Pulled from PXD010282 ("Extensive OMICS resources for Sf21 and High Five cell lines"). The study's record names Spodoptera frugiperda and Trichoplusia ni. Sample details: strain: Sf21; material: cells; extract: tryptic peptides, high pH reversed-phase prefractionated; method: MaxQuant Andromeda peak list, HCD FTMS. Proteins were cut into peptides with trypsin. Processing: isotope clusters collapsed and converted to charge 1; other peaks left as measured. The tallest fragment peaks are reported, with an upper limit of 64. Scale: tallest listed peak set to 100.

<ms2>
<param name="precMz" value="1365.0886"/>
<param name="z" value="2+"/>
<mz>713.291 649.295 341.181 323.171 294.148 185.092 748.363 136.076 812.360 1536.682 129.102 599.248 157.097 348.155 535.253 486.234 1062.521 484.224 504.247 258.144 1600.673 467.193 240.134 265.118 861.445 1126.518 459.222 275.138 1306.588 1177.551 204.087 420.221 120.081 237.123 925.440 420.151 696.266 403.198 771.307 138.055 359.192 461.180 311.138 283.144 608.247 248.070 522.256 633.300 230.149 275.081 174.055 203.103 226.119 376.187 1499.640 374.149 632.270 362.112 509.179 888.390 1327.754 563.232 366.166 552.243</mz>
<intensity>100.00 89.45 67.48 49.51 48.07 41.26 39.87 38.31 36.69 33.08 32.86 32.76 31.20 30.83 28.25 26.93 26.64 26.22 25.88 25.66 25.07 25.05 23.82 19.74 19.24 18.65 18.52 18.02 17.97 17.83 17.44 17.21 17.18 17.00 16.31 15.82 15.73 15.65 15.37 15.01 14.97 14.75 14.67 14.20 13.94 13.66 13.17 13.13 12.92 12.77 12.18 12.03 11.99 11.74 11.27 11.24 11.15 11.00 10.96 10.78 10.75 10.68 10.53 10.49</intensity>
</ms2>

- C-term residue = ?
  K = lysine.

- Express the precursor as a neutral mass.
  It comes to 2728.163 Da, via (m/z − 1.00728) × 2.

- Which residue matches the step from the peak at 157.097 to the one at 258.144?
  The spacing of 101.047 matches threonine (T), whose residue mass is 101.048.

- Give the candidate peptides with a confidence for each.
  GVTTYFSC[Carbamidomethyl]NVTEEDSNLVNDW[Trp->Kynurenin]M[Oxidation]K
Estimated probability: 0.90

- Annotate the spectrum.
  120.081 immonium F, 129.102 a2+, 136.076 immonium Y, 157.097 b2+, 185.092 internal TT-H2O, 203.103 internal TT, 230.149 a3+, 237.123 internal TY-CO, 240.134 b3-H2O+, 248.070 internal SC[Carbamidomethyl], 258.144 b3+, 265.118 internal TY, 275.081 internal C[Carbamidomethyl]N, 283.144 internal YF-CO, 294.148 y2+, 311.138 internal YF, 341.181 b4-H2O+, 348.155 internal TTY-H2O, 359.192 b4+, 362.112 internal SC[Carbamidomethyl]N, 366.166 internal TTY, 374.149 internal C[Carbamidomethyl]NV, 420.151 internal NDW[Trp->Kynurenin], 420.221 y3-CH4SO+, 461.180 internal SC[Carbamidomethyl]NV, 467.193 y3-NH3+, 484.224 y3+, 504.247 b5-H2O+, 509.179 internal FSC[Carbamidomethyl]N, 522.256 b5+, 535.253 y4-CH4SO+, 599.248 y4+, 649.295 y5-CH4SO+, 696.266 y5-NH3+, 713.291 y5+, 748.363 y6-CH4SO+, 812.360 y6+, 861.445 y7-CH4SO+, 925.440 y7+, 1062.521 y9-CH4SO+, 1126.518 y9+, 1177.551 y10-CH4SO+, 1306.588 y11-CH4SO+, 1499.640 y12+, 1536.682 y13-CH4SO+, 1600.673 y13+

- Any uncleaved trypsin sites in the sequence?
  No site was missed.

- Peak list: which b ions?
  b2, b3, b4 and b5.